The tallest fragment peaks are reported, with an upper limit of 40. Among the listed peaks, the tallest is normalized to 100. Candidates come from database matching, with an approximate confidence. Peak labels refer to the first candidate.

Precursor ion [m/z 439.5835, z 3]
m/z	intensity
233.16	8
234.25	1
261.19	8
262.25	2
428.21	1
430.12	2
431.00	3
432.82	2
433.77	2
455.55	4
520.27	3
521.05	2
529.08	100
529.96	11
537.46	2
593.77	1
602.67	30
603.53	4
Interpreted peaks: a2 at 233.16; b2 at 261.19; b7 2+ at 430.12; y8 2+ at 455.55; y9 2+ at 529.08; y10 2+ at 602.67
ID: IFFSNHLTLPK - 95%
Modified residues: none | Bonds covered: 4 of 10 | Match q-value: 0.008 | Observed mass: 1315.729 Da | Residues the ladder does not order: S4-L7, T8-K11

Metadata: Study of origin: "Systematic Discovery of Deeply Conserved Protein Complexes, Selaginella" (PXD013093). Material from Selaginella moellendorffii was analysed. The protease here was trypsin. Mass spectrometer used: Orbitrap Fusion Lumos. Low-resolution MS/MS; allow 0.5 m/z on fragment masses.